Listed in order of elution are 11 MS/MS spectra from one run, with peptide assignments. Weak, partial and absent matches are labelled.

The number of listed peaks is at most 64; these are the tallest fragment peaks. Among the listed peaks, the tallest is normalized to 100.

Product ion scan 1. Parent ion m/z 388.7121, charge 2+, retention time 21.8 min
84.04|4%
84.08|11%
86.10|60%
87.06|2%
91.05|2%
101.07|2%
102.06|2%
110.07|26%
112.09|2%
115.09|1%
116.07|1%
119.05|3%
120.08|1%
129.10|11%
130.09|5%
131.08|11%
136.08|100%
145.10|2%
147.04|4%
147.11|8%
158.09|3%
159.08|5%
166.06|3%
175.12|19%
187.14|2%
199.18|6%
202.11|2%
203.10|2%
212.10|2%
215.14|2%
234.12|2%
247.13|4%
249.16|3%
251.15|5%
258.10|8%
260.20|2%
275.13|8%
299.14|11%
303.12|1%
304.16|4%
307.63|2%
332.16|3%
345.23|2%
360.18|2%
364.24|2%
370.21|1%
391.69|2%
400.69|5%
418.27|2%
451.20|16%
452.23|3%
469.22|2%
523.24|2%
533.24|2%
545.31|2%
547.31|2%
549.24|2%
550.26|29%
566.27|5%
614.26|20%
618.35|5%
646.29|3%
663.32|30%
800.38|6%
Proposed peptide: SAAEGTLK
Estimated confidence: very high, 99%
What each peak is:
84.04|4% <immonium E-18>
84.08|11% <immonium K-17>
86.10|60% <immonium L/I>
87.06|2% <unknown>
91.05|2% <unknown>
101.07|2% <unknown>
102.06|2% <immonium E>
110.07|26% <unknown>
112.09|2% <unknown>
115.09|1% <unknown>
116.07|1% <unknown>
119.05|3% <unknown>
120.08|1% <unknown>
129.10|11% <y1-18>
130.09|5% <y1-17>
131.08|11% <a2>
136.08|100% <unknown>
145.10|2% <unknown>
147.04|4% <unknown>
147.11|8% <y1>
158.09|3% <unknown>
159.08|5% <b2>
166.06|3% <unknown>
175.12|19% <unknown>
187.14|2% <unknown>
199.18|6% <unknown>
202.11|2% <unknown>
203.10|2% <unknown>
212.10|2% <b3-18>
215.14|2% <unknown>
234.12|2% <unknown>
247.13|4% <unknown>
249.16|3% <unknown>
251.15|5% <unknown>
258.10|8% <unknown>
260.20|2% <y2>
275.13|8% <unknown>
299.14|11% <unknown>
303.12|1% <unknown>
304.16|4% <unknown>
307.63|2% <unknown>
332.16|3% <unknown>
345.23|2% <unknown>
360.18|2% <unknown>
364.24|2% <unknown>
370.21|1% <unknown>
391.69|2% <unknown>
400.69|5% <unknown>
418.27|2% <y4>
451.20|16% <unknown>
452.23|3% <unknown>
469.22|2% <unknown>
523.24|2% <unknown>
533.24|2% <unknown>
545.31|2% <unknown>
547.31|2% <y5>
549.24|2% <unknown>
550.26|29% <unknown>
566.27|5% <unknown>
614.26|20% <unknown>
618.35|5% <y6>
646.29|3% <unknown>
663.32|30% <unknown>
800.38|6% <unknown>

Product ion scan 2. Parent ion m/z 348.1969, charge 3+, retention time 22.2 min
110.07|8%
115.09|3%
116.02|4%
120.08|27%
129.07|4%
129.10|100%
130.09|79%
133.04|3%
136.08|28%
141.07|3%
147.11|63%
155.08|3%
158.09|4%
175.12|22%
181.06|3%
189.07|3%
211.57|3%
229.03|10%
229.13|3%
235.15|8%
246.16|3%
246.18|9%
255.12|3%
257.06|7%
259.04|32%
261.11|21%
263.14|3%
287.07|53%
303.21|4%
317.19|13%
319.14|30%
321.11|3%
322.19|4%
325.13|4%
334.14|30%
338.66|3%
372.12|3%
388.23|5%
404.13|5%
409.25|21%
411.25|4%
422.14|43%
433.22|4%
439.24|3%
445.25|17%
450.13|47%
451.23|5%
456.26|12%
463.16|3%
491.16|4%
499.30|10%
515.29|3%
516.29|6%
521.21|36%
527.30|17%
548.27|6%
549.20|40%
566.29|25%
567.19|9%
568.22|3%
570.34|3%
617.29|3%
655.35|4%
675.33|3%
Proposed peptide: RLEGAAGAAAR
Estimated confidence: high, 90%
What each peak is:
110.07|8% <unknown>
115.09|3% <unknown>
116.02|4% <unknown>
120.08|27% <unknown>
129.07|4% <unknown>
129.10|100% <unknown>
130.09|79% <unknown>
133.04|3% <unknown>
136.08|28% <unknown>
141.07|3% <unknown>
147.11|63% <unknown>
155.08|3% <unknown>
158.09|4% <y1-17>
175.12|22% <y1>
181.06|3% <unknown>
189.07|3% <unknown>
211.57|3% <unknown>
229.03|10% <unknown>
229.13|3% <y2-17>
235.15|8% <unknown>
246.16|3% <y2>
246.18|9% <unknown>
255.12|3% <unknown>
257.06|7% <unknown>
259.04|32% <unknown>
261.11|21% <unknown>
263.14|3% <unknown>
287.07|53% <unknown>
303.21|4% <unknown>
317.19|13% <y3>
319.14|30% <unknown>
321.11|3% <unknown>
322.19|4% <unknown>
325.13|4% <unknown>
334.14|30% <unknown>
338.66|3% <unknown>
372.12|3% <unknown>
388.23|5% <y4>
404.13|5% <unknown>
409.25|21% <unknown>
411.25|4% <unknown>
422.14|43% <unknown>
433.22|4% <unknown>
439.24|3% <b4-17>
445.25|17% <y5>
450.13|47% <unknown>
451.23|5% <unknown>
456.26|12% <b4>
463.16|3% <unknown>
491.16|4% <unknown>
499.30|10% <a5>
515.29|3% <unknown>
516.29|6% <y6>
521.21|36% <unknown>
527.30|17% <b5>
548.27|6% <unknown>
549.20|40% <unknown>
566.29|25% <unknown>
567.19|9% <unknown>
568.22|3% <unknown>
570.34|3% <unknown>
617.29|3% <unknown>
655.35|4% <b7>
675.33|3% <unknown>

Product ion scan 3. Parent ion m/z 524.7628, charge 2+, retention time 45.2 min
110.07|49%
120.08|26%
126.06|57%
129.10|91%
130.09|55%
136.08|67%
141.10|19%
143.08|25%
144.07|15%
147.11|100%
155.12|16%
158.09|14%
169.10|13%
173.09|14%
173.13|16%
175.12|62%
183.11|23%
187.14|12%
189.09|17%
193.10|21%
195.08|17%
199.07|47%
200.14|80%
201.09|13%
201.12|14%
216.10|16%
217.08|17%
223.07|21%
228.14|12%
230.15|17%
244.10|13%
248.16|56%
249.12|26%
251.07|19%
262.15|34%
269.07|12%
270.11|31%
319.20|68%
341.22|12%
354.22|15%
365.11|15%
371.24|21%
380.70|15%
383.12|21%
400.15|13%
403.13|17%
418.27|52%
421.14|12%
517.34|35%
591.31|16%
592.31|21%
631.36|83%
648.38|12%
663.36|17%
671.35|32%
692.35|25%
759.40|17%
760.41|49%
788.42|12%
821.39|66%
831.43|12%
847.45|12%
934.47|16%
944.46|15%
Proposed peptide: NIEQNAFGR
Estimated confidence: moderate, 80%
What each peak is:
110.07|49% <unknown>
120.08|26% <immonium F>
126.06|57% <unknown>
129.10|91% <unknown>
130.09|55% <unknown>
136.08|67% <unknown>
141.10|19% <unknown>
143.08|25% <unknown>
144.07|15% <unknown>
147.11|100% <unknown>
155.12|16% <unknown>
158.09|14% <y1-17>
169.10|13% <unknown>
173.09|14% <unknown>
173.13|16% <unknown>
175.12|62% <y1>
183.11|23% <unknown>
187.14|12% <unknown>
189.09|17% <unknown>
193.10|21% <unknown>
195.08|17% <unknown>
199.07|47% <unknown>
200.14|80% <a2>
201.09|13% <unknown>
201.12|14% <unknown>
216.10|16% <unknown>
217.08|17% <unknown>
223.07|21% <unknown>
228.14|12% <b2>
230.15|17% <unknown>
244.10|13% <unknown>
248.16|56% <unknown>
249.12|26% <unknown>
251.07|19% <unknown>
262.15|34% <unknown>
269.07|12% <unknown>
270.11|31% <unknown>
319.20|68% <unknown>
341.22|12% <unknown>
354.22|15% <unknown>
365.11|15% <unknown>
371.24|21% <unknown>
380.70|15% <unknown>
383.12|21% <unknown>
400.15|13% <unknown>
403.13|17% <unknown>
418.27|52% <unknown>
421.14|12% <unknown>
517.34|35% <unknown>
591.31|16% <unknown>
592.31|21% <unknown>
631.36|83% <unknown>
648.38|12% <unknown>
663.36|17% <unknown>
671.35|32% <unknown>
692.35|25% <y6>
759.40|17% <unknown>
760.41|49% <unknown>
788.42|12% <unknown>
821.39|66% <y7>
831.43|12% <unknown>
847.45|12% <unknown>
934.47|16% <y8>
944.46|15% <unknown>

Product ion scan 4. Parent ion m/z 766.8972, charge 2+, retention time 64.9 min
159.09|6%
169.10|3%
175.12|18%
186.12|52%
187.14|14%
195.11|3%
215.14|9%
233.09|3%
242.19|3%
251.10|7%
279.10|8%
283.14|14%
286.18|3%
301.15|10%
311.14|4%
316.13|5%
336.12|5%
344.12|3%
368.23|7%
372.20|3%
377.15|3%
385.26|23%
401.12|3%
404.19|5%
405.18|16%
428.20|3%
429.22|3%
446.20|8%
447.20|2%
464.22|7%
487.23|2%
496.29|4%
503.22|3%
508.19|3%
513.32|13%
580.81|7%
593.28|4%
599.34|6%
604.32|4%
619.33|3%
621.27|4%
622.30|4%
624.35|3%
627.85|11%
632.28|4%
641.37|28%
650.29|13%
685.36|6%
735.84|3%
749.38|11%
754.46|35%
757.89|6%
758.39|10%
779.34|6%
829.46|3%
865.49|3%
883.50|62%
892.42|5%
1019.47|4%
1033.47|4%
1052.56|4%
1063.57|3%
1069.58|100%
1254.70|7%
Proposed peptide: YDGKWEIQQPIR
Estimated confidence: very high, 99%
What each peak is:
159.09|6% <immonium W>
169.10|3% <unknown>
175.12|18% <y1>
186.12|52% <internal GK>
187.14|14% <unknown>
195.11|3% <unknown>
215.14|9% <unknown>
233.09|3% <unknown>
242.19|3% <unknown>
251.10|7% <a2>
279.10|8% <b2>
283.14|14% <unknown>
286.18|3% <unknown>
301.15|10% <internal DGK>
311.14|4% <unknown>
316.13|5% <internal WE>
336.12|5% <b3>
344.12|3% <unknown>
368.23|7% <y3-17>
372.20|3% <internal GKW>
377.15|3% <unknown>
385.26|23% <y3>
401.12|3% <unknown>
404.19|5% <unknown>
405.18|16% <unknown>
428.20|3% <unknown>
429.22|3% <internal WEI>
446.20|8% <b4-18>
447.20|2% <unknown>
464.22|7% <b4>
487.23|2% <internal DGKW>
496.29|4% <y4-17>
503.22|3% <unknown>
508.19|3% <unknown>
513.32|13% <y4>
580.81|7% <unknown>
593.28|4% <unknown>
599.34|6% <y9^2+>
604.32|4% <unknown>
619.33|3% <unknown>
621.27|4% <unknown>
622.30|4% <a5>
624.35|3% <y5-17>
627.85|11% <y10^2+>
632.28|4% <b5-18>
641.37|28% <y5>
650.29|13% <b5>
685.36|6% <y11^2+>
735.84|3% <unknown>
749.38|11% <unknown>
754.46|35% <y6>
757.89|6% <parent-18^2+>
758.39|10% <parent-18^2+ M+1>
779.34|6% <b6>
829.46|3% <unknown>
865.49|3% <y7-18>
883.50|62% <y7>
892.42|5% <b7>
1019.47|4% <unknown>
1033.47|4% <unknown>
1052.56|4% <y8-17>
1063.57|3% <unknown>
1069.58|100% <y8>
1254.70|7% <y10>

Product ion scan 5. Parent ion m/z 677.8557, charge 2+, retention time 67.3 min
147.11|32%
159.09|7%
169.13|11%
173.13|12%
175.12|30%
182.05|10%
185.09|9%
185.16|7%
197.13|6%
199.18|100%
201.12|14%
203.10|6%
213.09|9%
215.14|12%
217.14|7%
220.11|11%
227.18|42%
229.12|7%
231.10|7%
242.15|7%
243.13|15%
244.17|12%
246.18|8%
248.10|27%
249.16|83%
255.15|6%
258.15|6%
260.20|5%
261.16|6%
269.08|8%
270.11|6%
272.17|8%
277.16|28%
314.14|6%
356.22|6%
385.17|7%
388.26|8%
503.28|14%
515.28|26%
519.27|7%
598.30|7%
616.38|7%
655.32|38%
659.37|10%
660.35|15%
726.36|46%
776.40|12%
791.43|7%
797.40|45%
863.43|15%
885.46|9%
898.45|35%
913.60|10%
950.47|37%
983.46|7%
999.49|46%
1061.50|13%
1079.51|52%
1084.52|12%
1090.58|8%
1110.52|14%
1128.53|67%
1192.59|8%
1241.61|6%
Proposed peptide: LIETTAAGYRYP
Estimated confidence: very high, 98%
What each peak is:
147.11|32% <unknown>
159.09|7% <unknown>
169.13|11% <unknown>
173.13|12% <unknown>
175.12|30% <unknown>
182.05|10% <unknown>
185.09|9% <unknown>
185.16|7% <unknown>
197.13|6% <unknown>
199.18|100% <a2>
201.12|14% <unknown>
203.10|6% <unknown>
213.09|9% <unknown>
215.14|12% <unknown>
217.14|7% <unknown>
220.11|11% <unknown>
227.18|42% <b2>
229.12|7% <unknown>
231.10|7% <unknown>
242.15|7% <unknown>
243.13|15% <unknown>
244.17|12% <unknown>
246.18|8% <unknown>
248.10|27% <unknown>
249.16|83% <unknown>
255.15|6% <unknown>
258.15|6% <unknown>
260.20|5% <unknown>
261.16|6% <unknown>
269.08|8% <unknown>
270.11|6% <unknown>
272.17|8% <unknown>
277.16|28% <unknown>
314.14|6% <unknown>
356.22|6% <b3>
385.17|7% <unknown>
388.26|8% <unknown>
503.28|14% <unknown>
515.28|26% <unknown>
519.27|7% <unknown>
598.30|7% <y4>
616.38|7% <unknown>
655.32|38% <y5>
659.37|10% <unknown>
660.35|15% <unknown>
726.36|46% <y6>
776.40|12% <unknown>
791.43|7% <unknown>
797.40|45% <y7>
863.43|15% <unknown>
885.46|9% <unknown>
898.45|35% <y8>
913.60|10% <unknown>
950.47|37% <unknown>
983.46|7% <unknown>
999.49|46% <y9>
1061.50|13% <unknown>
1079.51|52% <unknown>
1084.52|12% <unknown>
1090.58|8% <unknown>
1110.52|14% <y10-18>
1128.53|67% <y10>
1192.59|8% <unknown>
1241.61|6% <y11>
Apparently also in the isolation window: YLESSC[+57.0215]LDQLK/2 at m/z 678.33, with y1 147.11, y2 260.20, b2 277.16, y3 388.26, y4 503.28, y6 776.40, y7 863.43, y8 950.47, y9 1079.51, y10 1192.59

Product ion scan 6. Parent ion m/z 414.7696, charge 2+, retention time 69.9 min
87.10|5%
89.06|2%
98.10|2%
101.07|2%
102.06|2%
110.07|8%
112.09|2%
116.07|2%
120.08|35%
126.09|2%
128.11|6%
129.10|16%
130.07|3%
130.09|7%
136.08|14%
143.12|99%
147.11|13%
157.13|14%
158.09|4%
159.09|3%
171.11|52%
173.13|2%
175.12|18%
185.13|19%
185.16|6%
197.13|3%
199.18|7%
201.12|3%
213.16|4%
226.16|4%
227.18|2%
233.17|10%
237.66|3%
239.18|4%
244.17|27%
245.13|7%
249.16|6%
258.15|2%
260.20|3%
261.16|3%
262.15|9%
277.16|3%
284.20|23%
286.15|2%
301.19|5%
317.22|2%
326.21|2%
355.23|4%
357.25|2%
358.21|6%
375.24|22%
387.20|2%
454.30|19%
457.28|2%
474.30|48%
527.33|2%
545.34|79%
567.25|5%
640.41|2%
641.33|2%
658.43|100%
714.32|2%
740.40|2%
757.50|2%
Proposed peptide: AVLAVLSR
Estimated confidence: very high, 99%
What each peak is:
87.10|5% <unknown>
89.06|2% <unknown>
98.10|2% <unknown>
101.07|2% <unknown>
102.06|2% <unknown>
110.07|8% <unknown>
112.09|2% <immonium R-17>
116.07|2% <unknown>
120.08|35% <unknown>
126.09|2% <unknown>
128.11|6% <unknown>
129.10|16% <unknown>
130.07|3% <unknown>
130.09|7% <unknown>
136.08|14% <unknown>
143.12|99% <a2>
147.11|13% <unknown>
157.13|14% <internal LA-28>
158.09|4% <y1-17>
159.09|3% <unknown>
171.11|52% <b2>
173.13|2% <internal LS-28>
175.12|18% <y1>
185.13|19% <internal LA>
185.16|6% <internal VL-28>
197.13|3% <unknown>
199.18|7% <unknown>
201.12|3% <internal LS>
213.16|4% <internal VL>
226.16|4% <unknown>
227.18|2% <unknown>
233.17|10% <unknown>
237.66|3% <y4^2+>
239.18|4% <unknown>
244.17|27% <unknown>
245.13|7% <y2-17>
249.16|6% <unknown>
258.15|2% <unknown>
260.20|3% <unknown>
261.16|3% <unknown>
262.15|9% <y2>
277.16|3% <unknown>
284.20|23% <b3>
286.15|2% <unknown>
301.19|5% <unknown>
317.22|2% <unknown>
326.21|2% <unknown>
355.23|4% <b4>
357.25|2% <unknown>
358.21|6% <y3-17>
375.24|22% <y3>
387.20|2% <unknown>
454.30|19% <b5>
457.28|2% <y4-17>
474.30|48% <y4>
527.33|2% <y5-18>
545.34|79% <y5>
567.25|5% <unknown>
640.41|2% <y6-18>
641.33|2% <unknown>
658.43|100% <y6>
714.32|2% <unknown>
740.40|2% <unknown>
757.50|2% <y7>

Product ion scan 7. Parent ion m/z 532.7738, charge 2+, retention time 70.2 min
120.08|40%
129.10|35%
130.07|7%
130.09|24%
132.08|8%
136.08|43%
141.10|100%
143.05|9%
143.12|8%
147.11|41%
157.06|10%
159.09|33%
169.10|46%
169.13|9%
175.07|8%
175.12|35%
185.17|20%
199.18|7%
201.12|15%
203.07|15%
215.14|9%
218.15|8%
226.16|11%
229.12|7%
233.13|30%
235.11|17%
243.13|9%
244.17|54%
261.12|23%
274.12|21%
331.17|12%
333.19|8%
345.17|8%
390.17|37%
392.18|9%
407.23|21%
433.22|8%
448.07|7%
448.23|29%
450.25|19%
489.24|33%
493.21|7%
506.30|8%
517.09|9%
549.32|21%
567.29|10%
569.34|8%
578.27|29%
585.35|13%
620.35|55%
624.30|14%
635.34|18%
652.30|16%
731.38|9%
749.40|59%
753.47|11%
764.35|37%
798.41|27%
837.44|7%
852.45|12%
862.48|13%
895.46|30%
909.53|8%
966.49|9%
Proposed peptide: SDIEAVFQR
Estimated confidence: very high, 99%
What each peak is:
120.08|40% <immonium F>
129.10|35% <unknown>
130.07|7% <unknown>
130.09|24% <unknown>
132.08|8% <unknown>
136.08|43% <unknown>
141.10|100% <unknown>
143.05|9% <unknown>
143.12|8% <unknown>
147.11|41% <unknown>
157.06|10% <unknown>
159.09|33% <unknown>
169.10|46% <unknown>
169.13|9% <unknown>
175.07|8% <a2>
175.12|35% <y1>
185.17|20% <unknown>
199.18|7% <unknown>
201.12|15% <unknown>
203.07|15% <b2>
215.14|9% <unknown>
218.15|8% <unknown>
226.16|11% <unknown>
229.12|7% <unknown>
233.13|30% <unknown>
235.11|17% <unknown>
243.13|9% <unknown>
244.17|54% <unknown>
261.12|23% <unknown>
274.12|21% <unknown>
331.17|12% <unknown>
333.19|8% <unknown>
345.17|8% <unknown>
390.17|37% <unknown>
392.18|9% <unknown>
407.23|21% <unknown>
433.22|8% <y3-17>
448.07|7% <unknown>
448.23|29% <unknown>
450.25|19% <y3>
489.24|33% <unknown>
493.21|7% <unknown>
506.30|8% <unknown>
517.09|9% <unknown>
549.32|21% <y4>
567.29|10% <unknown>
569.34|8% <unknown>
578.27|29% <unknown>
585.35|13% <unknown>
620.35|55% <y5>
624.30|14% <unknown>
635.34|18% <unknown>
652.30|16% <unknown>
731.38|9% <y6-18>
749.40|59% <y6>
753.47|11% <unknown>
764.35|37% <unknown>
798.41|27% <unknown>
837.44|7% <unknown>
852.45|12% <unknown>
862.48|13% <y7>
895.46|30% <unknown>
909.53|8% <unknown>
966.49|9% <unknown>

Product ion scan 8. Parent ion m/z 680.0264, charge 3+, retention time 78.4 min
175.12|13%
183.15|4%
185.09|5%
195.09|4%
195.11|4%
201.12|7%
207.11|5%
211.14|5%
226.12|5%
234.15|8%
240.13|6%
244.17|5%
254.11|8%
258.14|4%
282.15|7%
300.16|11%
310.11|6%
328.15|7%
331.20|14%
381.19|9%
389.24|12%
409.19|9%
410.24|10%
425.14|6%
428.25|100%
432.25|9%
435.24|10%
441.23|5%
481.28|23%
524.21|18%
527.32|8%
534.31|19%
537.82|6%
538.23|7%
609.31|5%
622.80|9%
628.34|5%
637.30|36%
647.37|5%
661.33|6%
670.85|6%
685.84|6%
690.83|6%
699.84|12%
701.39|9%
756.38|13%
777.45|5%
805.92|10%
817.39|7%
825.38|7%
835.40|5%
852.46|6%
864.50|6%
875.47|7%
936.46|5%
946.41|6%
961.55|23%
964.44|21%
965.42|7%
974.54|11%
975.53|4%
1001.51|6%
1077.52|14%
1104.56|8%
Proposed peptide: VDGHDLPTELPSHLVPPSK
Estimated confidence: very high, 99%
What each peak is:
175.12|13% <unknown>
183.15|4% <internal LP-28>
185.09|5% <internal PS>
195.09|4% <internal GH>
195.11|4% <internal PP>
201.12|7% <unknown>
207.11|5% <unknown>
211.14|5% <internal LP>
226.12|5% <unknown>
234.15|8% <y2>
240.13|6% <unknown>
244.17|5% <unknown>
254.11|8% <b3-18>
258.14|4% <unknown>
282.15|7% <internal PPS>
300.16|11% <unknown>
310.11|6% <unknown>
328.15|7% <internal PTE>
331.20|14% <y3>
381.19|9% <a4>
389.24|12% <y7^2+>
409.19|9% <b4>
410.24|10% <y4-18>
425.14|6% <internal DGHD>
428.25|100% <y4>
432.25|9% <unknown>
435.24|10% <internal LPSH>
441.23|5% <internal LPTE>
481.28|23% <y9^2+>
524.21|18% <b5>
527.32|8% <y5>
534.31|19% <internal PSHLV>
537.82|6% <y10^2+>
538.23|7% <unknown>
609.31|5% <unknown>
622.80|9% <unknown>
628.34|5% <unknown>
637.30|36% <b6>
647.37|5% <unknown>
661.33|6% <unknown>
670.85|6% <unknown>
685.84|6% <unknown>
690.83|6% <b13-18^2+>
699.84|12% <b13^2+>
701.39|9% <y13^2+>
756.38|13% <b14^2+>
777.45|5% <unknown>
805.92|10% <b15^2+>
817.39|7% <b8-18>
825.38|7% <unknown>
835.40|5% <b8>
852.46|6% <unknown>
864.50|6% <y8>
875.47|7% <y16-17^2+>
936.46|5% <unknown>
946.41|6% <unknown>
961.55|23% <y9>
964.44|21% <b9>
965.42|7% <unknown>
974.54|11% <unknown>
975.53|4% <unknown>
1001.51|6% <unknown>
1077.52|14% <b10>
1104.56|8% <unknown>

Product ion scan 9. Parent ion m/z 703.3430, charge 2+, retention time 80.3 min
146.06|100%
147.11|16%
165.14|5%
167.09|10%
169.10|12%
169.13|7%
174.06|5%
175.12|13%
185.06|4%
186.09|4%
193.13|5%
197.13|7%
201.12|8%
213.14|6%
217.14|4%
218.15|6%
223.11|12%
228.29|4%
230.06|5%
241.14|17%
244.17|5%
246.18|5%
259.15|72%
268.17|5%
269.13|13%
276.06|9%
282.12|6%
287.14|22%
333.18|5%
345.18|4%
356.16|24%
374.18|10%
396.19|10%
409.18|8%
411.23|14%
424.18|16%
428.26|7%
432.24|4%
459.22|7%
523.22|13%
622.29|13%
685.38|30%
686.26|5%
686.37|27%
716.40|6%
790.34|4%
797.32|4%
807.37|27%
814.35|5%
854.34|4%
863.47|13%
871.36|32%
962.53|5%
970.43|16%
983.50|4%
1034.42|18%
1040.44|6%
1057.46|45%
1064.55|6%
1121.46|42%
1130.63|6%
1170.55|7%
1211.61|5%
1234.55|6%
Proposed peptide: C[+57.0215]DPAVFNAVVDAK
Estimated confidence: high, 90%
What each peak is:
146.06|100% <unknown>
147.11|16% <y1>
165.14|5% <unknown>
167.09|10% <unknown>
169.10|12% <unknown>
169.13|7% <unknown>
174.06|5% <unknown>
175.12|13% <unknown>
185.06|4% <unknown>
186.09|4% <unknown>
193.13|5% <unknown>
197.13|7% <unknown>
201.12|8% <y2-17>
213.14|6% <unknown>
217.14|4% <unknown>
218.15|6% <y2>
223.11|12% <unknown>
228.29|4% <unknown>
230.06|5% <unknown>
241.14|17% <unknown>
244.17|5% <unknown>
246.18|5% <unknown>
259.15|72% <unknown>
268.17|5% <unknown>
269.13|13% <unknown>
276.06|9% <b2>
282.12|6% <unknown>
287.14|22% <unknown>
333.18|5% <y3>
345.18|4% <unknown>
356.16|24% <unknown>
374.18|10% <unknown>
396.19|10% <unknown>
409.18|8% <unknown>
411.23|14% <unknown>
424.18|16% <unknown>
428.26|7% <unknown>
432.24|4% <unknown>
459.22|7% <unknown>
523.22|13% <unknown>
622.29|13% <unknown>
685.38|30% <unknown>
686.26|5% <unknown>
686.37|27% <unknown>
716.40|6% <y7>
790.34|4% <unknown>
797.32|4% <unknown>
807.37|27% <unknown>
814.35|5% <unknown>
854.34|4% <unknown>
863.47|13% <y8>
871.36|32% <unknown>
962.53|5% <y9>
970.43|16% <unknown>
983.50|4% <unknown>
1034.42|18% <unknown>
1040.44|6% <unknown>
1057.46|45% <unknown>
1064.55|6% <unknown>
1121.46|42% <unknown>
1130.63|6% <y11>
1170.55|7% <unknown>
1211.61|5% <unknown>
1234.55|6% <unknown>

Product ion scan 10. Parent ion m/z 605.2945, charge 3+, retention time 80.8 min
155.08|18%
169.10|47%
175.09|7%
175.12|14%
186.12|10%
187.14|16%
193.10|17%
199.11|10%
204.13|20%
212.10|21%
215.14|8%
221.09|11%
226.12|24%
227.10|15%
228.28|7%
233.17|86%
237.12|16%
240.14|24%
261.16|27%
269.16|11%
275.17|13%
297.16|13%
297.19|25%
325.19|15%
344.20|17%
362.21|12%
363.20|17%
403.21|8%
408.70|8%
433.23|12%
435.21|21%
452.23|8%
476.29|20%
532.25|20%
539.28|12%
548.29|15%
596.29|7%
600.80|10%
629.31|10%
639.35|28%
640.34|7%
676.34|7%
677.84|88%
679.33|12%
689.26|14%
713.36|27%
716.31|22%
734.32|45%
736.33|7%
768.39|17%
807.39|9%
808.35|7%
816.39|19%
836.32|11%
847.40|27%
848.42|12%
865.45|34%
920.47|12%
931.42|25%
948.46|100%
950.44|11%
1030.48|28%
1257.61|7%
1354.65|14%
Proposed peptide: YGPAAPGGIVDHMIC[+57.0215]AGK
Estimated confidence: very high, 99%
What each peak is:
155.08|18% <unknown>
169.10|47% <unknown>
175.09|7% <unknown>
175.12|14% <unknown>
186.12|10% <y2-18>
187.14|16% <unknown>
193.10|17% <a2>
199.11|10% <unknown>
204.13|20% <y2>
212.10|21% <internal PGG>
215.14|8% <unknown>
221.09|11% <b2>
226.12|24% <internal GPA>
227.10|15% <unknown>
228.28|7% <unknown>
233.17|86% <unknown>
237.12|16% <unknown>
240.14|24% <internal PAA>
261.16|27% <unknown>
269.16|11% <unknown>
275.17|13% <y3>
297.16|13% <internal GPAA>
297.19|25% <unknown>
325.19|15% <internal PGGI>
344.20|17% <unknown>
362.21|12% <unknown>
363.20|17% <unknown>
403.21|8% <unknown>
408.70|8% <y7^2+>
433.23|12% <unknown>
435.21|21% <y4>
452.23|8% <unknown>
476.29|20% <unknown>
532.25|20% <unknown>
539.28|12% <internal PGGIVD>
548.29|15% <y5>
596.29|7% <b7-18>
600.80|10% <y11^2+>
629.31|10% <y12^2+>
639.35|28% <unknown>
640.34|7% <unknown>
676.34|7% <unknown>
677.84|88% <y13^2+>
679.33|12% <y6>
689.26|14% <unknown>
713.36|27% <y14^2+>
716.31|22% <unknown>
734.32|45% <unknown>
736.33|7% <unknown>
768.39|17% <unknown>
807.39|9% <unknown>
808.35|7% <unknown>
816.39|19% <y7>
836.32|11% <unknown>
847.40|27% <unknown>
848.42|12% <unknown>
865.45|34% <unknown>
920.47|12% <unknown>
931.42|25% <y8>
948.46|100% <unknown>
950.44|11% <unknown>
1030.48|28% <y9>
1257.61|7% <y12>
1354.65|14% <y13>

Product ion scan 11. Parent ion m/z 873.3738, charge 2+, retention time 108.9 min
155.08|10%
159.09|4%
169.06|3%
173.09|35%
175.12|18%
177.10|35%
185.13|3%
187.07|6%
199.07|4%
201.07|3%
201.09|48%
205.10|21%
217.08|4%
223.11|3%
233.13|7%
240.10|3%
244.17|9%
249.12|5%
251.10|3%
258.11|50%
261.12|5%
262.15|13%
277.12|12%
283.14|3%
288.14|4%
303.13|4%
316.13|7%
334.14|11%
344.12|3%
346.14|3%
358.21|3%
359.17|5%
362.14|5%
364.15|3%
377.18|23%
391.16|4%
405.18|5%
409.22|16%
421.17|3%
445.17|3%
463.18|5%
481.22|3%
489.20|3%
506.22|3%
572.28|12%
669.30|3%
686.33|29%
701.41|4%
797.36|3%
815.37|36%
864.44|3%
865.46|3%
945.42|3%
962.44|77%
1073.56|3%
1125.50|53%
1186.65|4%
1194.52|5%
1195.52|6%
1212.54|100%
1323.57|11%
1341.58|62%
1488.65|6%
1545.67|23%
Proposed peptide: AEGFESYFENYFSR
Estimated confidence: very high, 99%
What each peak is:
155.08|10% <unknown>
159.09|4% <unknown>
169.06|3% <internal EG-18>
173.09|35% <a2>
175.12|18% <y1>
177.10|35% <internal GF-28>
185.13|3% <unknown>
187.07|6% <internal EG>
199.07|4% <internal ES-18>
201.07|3% <unknown>
201.09|48% <b2>
205.10|21% <internal GF>
217.08|4% <internal ES>
223.11|3% <internal SY-28>
233.13|7% <unknown>
240.10|3% <b3-18>
244.17|9% <unknown>
249.12|5% <internal FE-28>
251.10|3% <internal SY>
258.11|50% <b3>
261.12|5% <unknown>
262.15|13% <y2>
277.12|12% <internal FE>
283.14|3% <unknown>
288.14|4% <unknown>
303.13|4% <unknown>
316.13|7% <internal EGF-18>
334.14|11% <internal EGF>
344.12|3% <unknown>
346.14|3% <internal FES-18>
358.21|3% <unknown>
359.17|5% <unknown>
362.14|5% <unknown>
364.15|3% <internal FES>
377.18|23% <a4>
391.16|4% <internal FEN>
405.18|5% <b4>
409.22|16% <y3>
421.17|3% <internal GFES>
445.17|3% <unknown>
463.18|5% <internal EGFE>
481.22|3% <unknown>
489.20|3% <unknown>
506.22|3% <unknown>
572.28|12% <y4>
669.30|3% <y5-17>
686.33|29% <y5>
701.41|4% <unknown>
797.36|3% <y6-18>
815.37|36% <y6>
864.44|3% <unknown>
865.46|3% <unknown>
945.42|3% <y7-17>
962.44|77% <y7>
1073.56|3% <unknown>
1125.50|53% <y8>
1186.65|4% <unknown>
1194.52|5% <y9-18>
1195.52|6% <y9-17>
1212.54|100% <y9>
1323.57|11% <y10-18>
1341.58|62% <y10>
1488.65|6% <y11>
1545.67|23% <y12>

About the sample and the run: The specimen is from Bombyx mori. Conditions of this sample: material: whole animal; time: pupa, day 3 post-pupation; stage: pupa. The sample was digested using trypsin. Fragmentation was carried out by HCD, with Orbitrap Exploris 480 as the instrument.